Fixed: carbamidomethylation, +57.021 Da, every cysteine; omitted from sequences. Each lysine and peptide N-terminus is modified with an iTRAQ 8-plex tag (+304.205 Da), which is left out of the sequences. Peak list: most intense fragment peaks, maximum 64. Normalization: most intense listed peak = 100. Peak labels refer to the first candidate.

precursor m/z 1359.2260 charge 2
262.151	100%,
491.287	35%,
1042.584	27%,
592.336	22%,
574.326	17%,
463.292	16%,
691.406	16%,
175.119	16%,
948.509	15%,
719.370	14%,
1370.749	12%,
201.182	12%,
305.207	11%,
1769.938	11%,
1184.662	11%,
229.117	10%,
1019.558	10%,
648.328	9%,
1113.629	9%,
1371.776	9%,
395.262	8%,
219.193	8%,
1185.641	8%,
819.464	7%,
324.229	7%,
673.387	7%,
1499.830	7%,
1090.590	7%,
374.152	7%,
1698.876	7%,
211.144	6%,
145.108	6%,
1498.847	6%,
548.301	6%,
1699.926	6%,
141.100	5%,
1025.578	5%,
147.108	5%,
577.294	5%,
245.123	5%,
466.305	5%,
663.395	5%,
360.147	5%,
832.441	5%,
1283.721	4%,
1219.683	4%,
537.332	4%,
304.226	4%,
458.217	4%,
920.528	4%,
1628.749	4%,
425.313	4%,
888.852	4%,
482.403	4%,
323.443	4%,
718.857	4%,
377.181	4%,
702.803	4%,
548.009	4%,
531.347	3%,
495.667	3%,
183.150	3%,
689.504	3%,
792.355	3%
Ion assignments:
m/z 175.119: y1 +R
m/z 262.151: y2 +S
m/z 377.181: y3 +D
m/z 577.294: y5 +SL
m/z 648.328: y6 +A
m/z 719.370: y7 +A
m/z 832.441: y8 +I
m/z 1042.584: y10 +PL
m/z 1113.629: y11 +A
m/z 1184.662: y12 +A
m/z 1283.721: y13 +V
m/z 1370.749: y14 +S
m/z 1498.847: y15 +Q
m/z 1698.876: y17 +AE
m/z 1769.938: y18 +A
m/z 491.287: b1 +W
m/z 592.336: b2 +T
m/z 691.406: b3 +V
m/z 819.464: b4 +Q
m/z 948.509: b5 +E
m/z 1019.558: b6 +A
m/z 1090.590: b7 +A
m/z 245.123: y2-NH3
m/z 360.147: y3-NH3
m/z 1025.578: y10-NH3
m/z 548.301: y11-H2O(2+)
m/z 574.326: b2-H2O
m/z 673.387: b3-H2O
m/z 463.292: a1
m/z 183.150: int PL-CO
m/z 211.144: int PL
m/z 229.117: int LD
m/z 324.229: int PLI
m/z 395.262: int APLI
m/z 466.305: int PLIAA
Sequence: WTVQEAAEQSVAAPLIAASLDSR - 99%
Modified residues: only the fixed ones | Elemental formula: C112[13C]7H193N32[15N]O39 | Calculated monoisotopic mass: 2716.4339 Da | Error: +1.3 ppm | Intensity explained: 75% | Backbone bonds with an ion: 20 of 22 | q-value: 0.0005 | Protein match: 6-phosphogluconate dehydrogenase, decarboxylating (PTTT1_LOCUS53781, A0A8J9TGI3) | Protein positions: 62-84 | Taxon: Phaeodactylum tricornutum | Observed mass: 2716.437 Da | Residues whose order the peaks leave open: P14-L15, S19-L20

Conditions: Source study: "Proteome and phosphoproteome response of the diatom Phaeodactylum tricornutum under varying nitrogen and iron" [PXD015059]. Species of origin: Phaeodactylum tricornutum. Recorded for this sample: material: cells. Digestion was done with trypsin. The mass spectrometer was LTQ Orbitrap Velos.